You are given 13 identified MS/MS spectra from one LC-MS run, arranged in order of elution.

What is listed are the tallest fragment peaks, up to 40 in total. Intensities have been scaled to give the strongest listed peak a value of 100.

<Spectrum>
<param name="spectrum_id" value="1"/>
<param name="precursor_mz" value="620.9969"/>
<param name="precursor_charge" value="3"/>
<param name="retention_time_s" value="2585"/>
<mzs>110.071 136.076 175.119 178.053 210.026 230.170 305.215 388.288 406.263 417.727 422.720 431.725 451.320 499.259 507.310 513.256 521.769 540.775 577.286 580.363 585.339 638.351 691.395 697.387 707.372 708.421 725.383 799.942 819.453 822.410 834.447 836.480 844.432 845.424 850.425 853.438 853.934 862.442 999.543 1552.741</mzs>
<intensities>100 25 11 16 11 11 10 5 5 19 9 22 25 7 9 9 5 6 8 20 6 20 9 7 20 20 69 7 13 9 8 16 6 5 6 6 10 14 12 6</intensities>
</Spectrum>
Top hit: (+304.21)-TTMSHYQQEK(+304.21) [near certain]
Matched intensity: 76%
Protein: Myomesin-1 (Myom1, Q62234)
Residues: 24-33
Peak assignments:
- immonium H, 110.071
- immonium Y, 136.076
- intact tag, 305.215
- b1+, 406.263
- b5-H2O++, 422.720
- b5++, 431.725
- y1+, 451.320
- b2+, 507.310
- b6++, 513.256
- b7++, 577.286
- y2+, 580.363
- b3+, 638.351
- y3-NH3+, 691.395
- a4+, 697.387
- b4-H2O+, 707.372
- y3+, 708.421
- b4+, 725.383
- y4-NH3+, 819.453
- a5+, 834.447
- y4+, 836.480
- b5-H2O+, 844.432
- b5+, 862.442
- y5+, 999.543

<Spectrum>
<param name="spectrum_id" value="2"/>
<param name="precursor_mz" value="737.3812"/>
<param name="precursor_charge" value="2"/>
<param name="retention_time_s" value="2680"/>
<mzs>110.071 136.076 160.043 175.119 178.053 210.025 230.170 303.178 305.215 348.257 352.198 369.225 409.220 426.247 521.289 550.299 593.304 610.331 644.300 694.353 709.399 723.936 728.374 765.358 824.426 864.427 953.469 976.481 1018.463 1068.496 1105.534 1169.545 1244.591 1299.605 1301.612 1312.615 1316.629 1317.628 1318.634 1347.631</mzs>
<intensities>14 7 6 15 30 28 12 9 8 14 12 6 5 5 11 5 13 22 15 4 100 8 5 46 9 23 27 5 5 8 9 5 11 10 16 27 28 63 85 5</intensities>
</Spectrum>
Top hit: (+304.21)-TDEDVPSGPPR [near certain]
Matched intensity: 44%
Peak assignments:
- y1+, 175.119
- intact tag, 305.215
- y3-NH3+, 352.198
- y3+, 369.225
- y4-NH3+, 409.220
- y4+, 426.247
- b2+, 521.289
- y6-NH3+, 593.304
- y6+, 610.331
- y7+, 709.399
- precursor-H2O++, 728.374
- b4+, 765.358
- y8+, 824.426
- b5+, 864.427
- y9+, 953.469
- y10+, 1068.496
- b8+, 1105.534

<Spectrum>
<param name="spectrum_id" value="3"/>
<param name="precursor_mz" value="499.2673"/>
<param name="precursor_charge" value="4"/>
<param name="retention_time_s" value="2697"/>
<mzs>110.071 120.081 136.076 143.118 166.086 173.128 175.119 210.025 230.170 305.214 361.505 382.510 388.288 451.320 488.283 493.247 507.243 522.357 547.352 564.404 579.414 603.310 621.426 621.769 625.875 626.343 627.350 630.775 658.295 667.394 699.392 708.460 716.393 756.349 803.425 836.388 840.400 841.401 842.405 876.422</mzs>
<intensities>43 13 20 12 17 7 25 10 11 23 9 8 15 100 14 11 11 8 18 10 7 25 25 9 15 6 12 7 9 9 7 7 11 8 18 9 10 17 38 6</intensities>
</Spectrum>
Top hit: (+304.21)-M(+15.99)AEHSHC(+57.02)SLGIK(+304.21) [near certain]
Matched intensity: 37%
Protein: Acyl-coenzyme A synthetase ACSM2, mitochondrial (Acsm2, Q8K0L3)
Residues: 230-241
Peak assignments:
- immonium H, 110.071
- intact tag, 305.214
- y1+, 451.320
- b6++, 507.243
- y2+, 564.404
- y3+, 621.426
- b8-H2O++, 621.769
- b8++, 630.775
- b5+, 876.422

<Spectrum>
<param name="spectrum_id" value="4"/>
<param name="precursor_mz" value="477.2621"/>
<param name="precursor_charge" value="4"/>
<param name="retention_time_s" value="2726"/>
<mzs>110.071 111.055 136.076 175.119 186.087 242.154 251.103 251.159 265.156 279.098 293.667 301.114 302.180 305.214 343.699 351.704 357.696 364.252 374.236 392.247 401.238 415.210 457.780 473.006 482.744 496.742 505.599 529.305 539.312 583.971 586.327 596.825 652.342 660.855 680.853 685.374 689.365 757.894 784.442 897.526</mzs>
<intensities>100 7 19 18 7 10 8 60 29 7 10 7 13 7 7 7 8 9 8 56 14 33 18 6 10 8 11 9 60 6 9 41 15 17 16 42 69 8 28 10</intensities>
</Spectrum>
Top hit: (+304.21)-SHGQDYLVGNRLSR [near certain]
Matched intensity: 86%
Protein: Glutathione S-transferase A3 (Gsta3, P30115)
Residues: 142-155
Peak assignments:
- immonium H, 110.071
- immonium Y, 136.076
- y1+, 175.119
- int GQ, 186.087
- int DY-CO, 251.103
- b2++, 265.156
- int DY, 279.098
- b3++, 293.667
- int GQD, 301.114
- intact tag, 305.214
- y6++, 351.704
- b4++, 357.696
- a1+, 364.252
- b1+, 392.247
- y7++, 401.238
- b5++, 415.210
- y8++, 457.780
- precursor-NH3++++, 473.006
- b6++, 496.742
- y13+++, 505.599
- b2+, 529.305
- y9++, 539.312
- b3+, 586.327
- y10++, 596.825
- y11-NH3++, 652.342
- y11++, 660.855
- y12-NH3++, 680.853
- y6-NH3+, 685.374
- y12++, 689.365
- y13++, 757.894
- y7-NH3+, 784.442
- y8-NH3+, 897.526

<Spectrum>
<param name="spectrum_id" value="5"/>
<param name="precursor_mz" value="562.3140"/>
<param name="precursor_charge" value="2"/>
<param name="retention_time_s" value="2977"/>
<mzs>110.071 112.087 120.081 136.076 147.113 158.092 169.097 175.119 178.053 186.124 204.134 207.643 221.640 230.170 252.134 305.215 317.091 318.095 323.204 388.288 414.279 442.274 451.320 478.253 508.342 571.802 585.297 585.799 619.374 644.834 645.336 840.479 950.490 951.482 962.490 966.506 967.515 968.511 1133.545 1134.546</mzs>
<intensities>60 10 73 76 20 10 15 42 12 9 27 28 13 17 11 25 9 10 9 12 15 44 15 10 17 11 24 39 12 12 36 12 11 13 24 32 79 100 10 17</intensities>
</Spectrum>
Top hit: (+304.21)-INSIC(+57.02)GR [very likely]
Matched intensity: 10%
Protein: Mediator of RNA polymerase II transcription subunit 23 (Med23, Q80YQ2)
Residues: 218-224
Peak assignments:
- immonium R-NH3, 112.087
- y1-NH3+, 158.092
- y1+, 175.119
- intact tag, 305.215
- b3+, 619.374

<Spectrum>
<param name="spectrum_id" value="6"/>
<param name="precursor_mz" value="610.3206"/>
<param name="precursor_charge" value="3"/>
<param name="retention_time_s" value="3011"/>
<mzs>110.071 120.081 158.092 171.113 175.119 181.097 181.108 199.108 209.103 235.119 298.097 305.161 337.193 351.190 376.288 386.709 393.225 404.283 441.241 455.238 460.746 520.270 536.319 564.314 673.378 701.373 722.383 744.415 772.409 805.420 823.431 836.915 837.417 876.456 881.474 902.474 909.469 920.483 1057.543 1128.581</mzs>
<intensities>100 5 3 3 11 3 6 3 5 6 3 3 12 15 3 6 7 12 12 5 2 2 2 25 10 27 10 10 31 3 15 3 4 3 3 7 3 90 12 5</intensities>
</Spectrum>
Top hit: (+304.21)-VC(+57.02)HAHPTLSEAFR [near certain]
Matched intensity: 93%
Protein: Dihydrolipoyl dehydrogenase, mitochondrial (Dld, O08749)
Residues: 483-495
Peak assignments:
- immonium H, 110.071
- immonium F, 120.081
- y1-NH3+, 158.092
- int PT-CO, 171.113
- y1+, 175.119
- int PT-H2O, 181.097
- int HA-CO, 181.108
- int PT, 199.108
- int HA, 209.103
- int HP, 235.119
- int C(+57.02)H, 298.097
- y2-NH3+, 305.161
- b3++, 351.190
- a1+, 376.288
- b4++, 386.709
- y3+, 393.225
- b1+, 404.283
- b5++, 455.238
- y8++, 460.746
- y9-H2O++, 520.270
- a2+, 536.319
- b2+, 564.314
- a3+, 673.378
- b3+, 701.373
- y6+, 722.383
- a4+, 744.415
- b4+, 772.409
- y7-H2O+, 805.420
- y7+, 823.431
- a5+, 881.474
- y8-H2O+, 902.474
- b5+, 909.469
- y8+, 920.483
- y9+, 1057.543
- y10+, 1128.581

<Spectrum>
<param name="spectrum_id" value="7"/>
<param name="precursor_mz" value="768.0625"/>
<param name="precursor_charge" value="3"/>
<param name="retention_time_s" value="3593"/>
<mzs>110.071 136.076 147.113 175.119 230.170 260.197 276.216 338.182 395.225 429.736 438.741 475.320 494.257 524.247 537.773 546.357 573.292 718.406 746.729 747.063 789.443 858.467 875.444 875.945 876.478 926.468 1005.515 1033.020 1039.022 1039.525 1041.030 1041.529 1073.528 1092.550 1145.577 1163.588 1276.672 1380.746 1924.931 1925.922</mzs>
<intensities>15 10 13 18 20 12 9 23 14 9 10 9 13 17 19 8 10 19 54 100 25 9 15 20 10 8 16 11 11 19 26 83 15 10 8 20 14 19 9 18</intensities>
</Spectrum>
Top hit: (+304.21)-M(+15.99)TIMEQK(+304.21)YEGEYR [very likely]
Matched intensity: 34%
Protein: ATP-binding cassette sub-family D member 3 (Abcd3, P55096)
Residues: 254-266
Peak assignments:
- immonium Y, 136.076
- y1+, 175.119
- y2+, 338.182
- y4+, 524.247
- precursor-CH4SO+++, 746.729
- precursor-CH4SO+++ isotope, 747.063
- y11++, 875.444
- y11++ isotope, 875.945
- b5+, 926.468

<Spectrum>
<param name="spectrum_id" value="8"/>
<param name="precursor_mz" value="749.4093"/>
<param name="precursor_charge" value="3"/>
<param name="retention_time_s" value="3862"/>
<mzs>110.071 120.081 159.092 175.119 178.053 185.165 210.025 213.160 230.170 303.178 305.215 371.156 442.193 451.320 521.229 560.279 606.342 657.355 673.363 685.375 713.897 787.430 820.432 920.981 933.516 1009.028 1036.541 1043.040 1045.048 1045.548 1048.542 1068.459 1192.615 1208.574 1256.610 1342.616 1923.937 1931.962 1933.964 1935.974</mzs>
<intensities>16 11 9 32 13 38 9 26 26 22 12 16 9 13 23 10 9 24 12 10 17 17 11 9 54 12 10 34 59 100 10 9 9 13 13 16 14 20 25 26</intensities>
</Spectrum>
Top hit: (+304.21)-TAEK(+304.21)C(+57.02)DLFIQEGAR [near certain]
Matched intensity: 32%
Protein: Cytokine-like nuclear factor N-PAC (Glyr1, D3YYT1)
Residues: 298-311
Peak assignments:
- immonium F, 120.081
- y1+, 175.119
- y3+, 303.178
- intact tag, 305.215
- y5+, 560.279
- b3+, 606.342
- b6++, 657.355
- y6+, 673.363
- b7++, 713.897
- b8++, 787.430
- y7+, 820.432
- y13++, 920.981
- y8+, 933.516
- y9+, 1048.542
- y10+, 1208.574

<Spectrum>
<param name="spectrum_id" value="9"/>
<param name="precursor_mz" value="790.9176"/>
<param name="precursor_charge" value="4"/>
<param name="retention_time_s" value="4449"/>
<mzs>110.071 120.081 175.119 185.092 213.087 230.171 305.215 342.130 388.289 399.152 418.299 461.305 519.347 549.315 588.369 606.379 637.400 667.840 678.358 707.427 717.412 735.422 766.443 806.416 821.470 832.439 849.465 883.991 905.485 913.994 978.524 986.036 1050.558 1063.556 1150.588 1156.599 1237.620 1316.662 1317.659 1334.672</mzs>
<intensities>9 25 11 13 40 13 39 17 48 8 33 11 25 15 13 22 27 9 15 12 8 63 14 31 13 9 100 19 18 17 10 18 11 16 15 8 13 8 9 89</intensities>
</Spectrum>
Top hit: (+304.21)-ITSENPDEGFK(+304.21)PSSGTVQELNFR [near certain]
Matched intensity: 91%
Peak assignments:
- immonium F, 120.081
- y1+, 175.119
- int PS, 185.092
- int PD, 213.087
- intact tag, 305.215
- int PDE, 342.130
- int PDEG, 399.152
- b1+, 418.299
- b2+, 519.347
- y4+, 549.315
- b3-H2O+, 588.369
- b3+, 606.379
- int GFK(+304.21), 637.400
- y12++, 667.840
- y5+, 678.358
- a4+, 707.427
- b4-H2O+, 717.412
- b4+, 735.422
- int EGFK(+304.21), 766.443
- y6+, 806.416
- a5+, 821.470
- b5-NH3+, 832.439
- b5+, 849.465
- y13++, 883.991
- y7+, 905.485
- b11++, 913.994
- int PDEGFK(+304.21), 978.524
- y15++, 986.036
- y16++, 1050.558
- y9+, 1063.556
- y10+, 1150.588
- y18++, 1156.599
- y11+, 1237.620
- y12-H2O+, 1316.662
- y12-H2O+ isotope, 1317.659
- y12+, 1334.672

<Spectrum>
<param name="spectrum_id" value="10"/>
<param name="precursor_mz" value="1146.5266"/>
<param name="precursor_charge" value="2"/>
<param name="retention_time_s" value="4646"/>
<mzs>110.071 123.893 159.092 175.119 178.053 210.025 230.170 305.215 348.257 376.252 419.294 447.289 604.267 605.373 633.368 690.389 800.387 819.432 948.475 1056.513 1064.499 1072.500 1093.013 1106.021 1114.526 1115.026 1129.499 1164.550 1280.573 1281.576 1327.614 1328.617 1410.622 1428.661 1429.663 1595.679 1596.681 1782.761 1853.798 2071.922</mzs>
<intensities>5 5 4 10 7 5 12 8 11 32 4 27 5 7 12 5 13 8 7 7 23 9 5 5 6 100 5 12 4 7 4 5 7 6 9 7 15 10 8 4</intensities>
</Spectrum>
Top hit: (+304.21)-AAWGEETDYTPVWC(+57.02)M(+15.99)R [near certain]
Matched intensity: 53%
Protein: Uroporphyrinogen decarboxylase (Urod, P70697)
Residues: 22-37
Peak assignments:
- immonium W, 159.092
- y1+, 175.119
- intact tag, 305.215
- a1+, 348.257
- b1+, 376.252
- a2+, 419.294
- b2+, 447.289
- y4-CH4SO+, 604.267
- a3+, 605.373
- b3+, 633.368
- b4+, 690.389
- y6-CH4SO+, 800.387
- b5+, 819.432
- b6+, 948.475
- y8-CH4SO+, 1064.499
- precursor-CH4SO++, 1114.526
- b8+, 1164.550
- y10-CH4SO+, 1280.573
- y10-CH4SO+ isotope, 1281.576
- b9+, 1327.614
- b9+ isotope, 1328.617
- b10+, 1428.661
- b10+ isotope, 1429.663
- y13-CH4SO+, 1595.679

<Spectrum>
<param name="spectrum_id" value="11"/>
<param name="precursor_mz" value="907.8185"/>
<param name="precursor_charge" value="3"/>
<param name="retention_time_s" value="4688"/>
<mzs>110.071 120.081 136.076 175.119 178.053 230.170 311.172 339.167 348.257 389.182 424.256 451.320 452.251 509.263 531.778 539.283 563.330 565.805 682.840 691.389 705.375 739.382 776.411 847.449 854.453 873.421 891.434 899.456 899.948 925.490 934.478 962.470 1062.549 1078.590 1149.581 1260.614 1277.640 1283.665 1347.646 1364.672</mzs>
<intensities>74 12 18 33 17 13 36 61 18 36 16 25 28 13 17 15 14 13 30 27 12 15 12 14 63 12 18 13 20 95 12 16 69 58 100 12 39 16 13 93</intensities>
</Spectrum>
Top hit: (+304.21)-AAEEAASTLASSIHPEQC(+57.02)IK(+304.21) [very likely]
Matched intensity: 18%
Protein: CLIP-associating protein 1 (Clasp1, Q80TV8)
Residues: 1403-1422
Peak assignments:
- immonium H, 110.071
- a1+, 348.257
- y1+, 451.320
- b4+, 705.375
- b5+, 776.411
- b6+, 847.449
- b7+, 934.478
- y6+, 1078.590

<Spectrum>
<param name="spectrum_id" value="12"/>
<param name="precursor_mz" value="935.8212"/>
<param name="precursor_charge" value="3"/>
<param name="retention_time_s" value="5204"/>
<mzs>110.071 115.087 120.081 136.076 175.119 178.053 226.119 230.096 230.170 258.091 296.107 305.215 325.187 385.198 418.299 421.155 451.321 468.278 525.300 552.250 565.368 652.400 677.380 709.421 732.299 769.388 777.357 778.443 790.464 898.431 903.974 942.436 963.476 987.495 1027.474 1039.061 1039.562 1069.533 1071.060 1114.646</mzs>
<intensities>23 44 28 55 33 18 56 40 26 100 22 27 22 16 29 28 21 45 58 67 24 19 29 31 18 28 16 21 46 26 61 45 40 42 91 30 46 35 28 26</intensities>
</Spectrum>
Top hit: (+304.21)-YGPM(+15.99)EEPQVIEK(+304.21)DLPC(+57.02)YL [very likely]
Matched intensity: 40%
Protein: Phospholipid hydroperoxide glutathione peroxidase GPX4 (Gpx4, O70325)
Residues: 180-197
Peak assignments:
- immonium Y, 136.076
- intact tag, 305.215
- int PQV, 325.187
- int PC(+57.02)Y, 421.155
- b1+, 468.278
- b2+, 525.300
- y4+, 552.250
- int EK(+304.21)D, 677.380
- b4+, 769.388
- int IEK(+304.21)D, 790.464
- b5+, 898.431
- b6-CH4SO+, 963.476
- b6+, 1027.474
- b13++, 1071.060

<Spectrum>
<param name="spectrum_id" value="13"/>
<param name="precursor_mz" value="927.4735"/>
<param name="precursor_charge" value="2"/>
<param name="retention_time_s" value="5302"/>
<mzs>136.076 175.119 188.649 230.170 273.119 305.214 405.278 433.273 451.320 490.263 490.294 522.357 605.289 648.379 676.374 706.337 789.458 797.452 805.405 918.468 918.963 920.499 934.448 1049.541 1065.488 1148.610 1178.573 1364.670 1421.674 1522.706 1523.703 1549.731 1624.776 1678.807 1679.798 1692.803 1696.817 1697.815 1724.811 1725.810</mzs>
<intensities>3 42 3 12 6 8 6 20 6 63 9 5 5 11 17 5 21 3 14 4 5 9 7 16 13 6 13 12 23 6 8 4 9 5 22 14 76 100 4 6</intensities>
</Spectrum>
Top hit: (+304.21)-QGWLMEVTDSLDR [near certain]
Matched intensity: 52%
Protein: Urocanate hydratase (Uroc1, Q8VC12)
Residues: 283-295
Peak assignments:
- y1+, 175.119
- y2-NH3+, 273.119
- intact tag, 305.214
- a1+, 405.278
- b1+, 433.273
- y4+, 490.263
- b2+, 490.294
- y5+, 605.289
- a3+, 648.379
- b3+, 676.374
- y6+, 706.337
- b4+, 789.458
- y7+, 805.405
- precursor-H2O++, 918.468
- precursor-NH3++, 918.963
- b5+, 920.499
- y8+, 934.448
- b6+, 1049.541
- y9+, 1065.488
- b7+, 1148.610
- y10+, 1178.573
- y12+, 1421.674

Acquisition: The study covers Acyrthosiphon pisum and Mus musculus. The study introduces SDC-ACE, an enrichment method for S-palmitoylated peptides based on their co-precipitation with sodium deoxycholate under acidic conditions. It is applied to mouse brain, to six mouse tissues compared by TMTpro labelling, and to brains of diabetic db/db mice versus wild type. Sample conditions: material: tissue membrane protein fraction (pooled TMT mix of six tissues); tmt channels: kidney, heart, brain, liver, brown adipose tissue, white adipose tissue (2 replicates each), tissue mixture; extract: SDC-ACE enriched de-palmitoylated peptides; method: TMTpro labelling, high pH RP fractionation, Orbitrap Exploris 480, HCD; fraction: high pH fraction 04. Digestion: trypsin. Note that fragmentation was by HCD.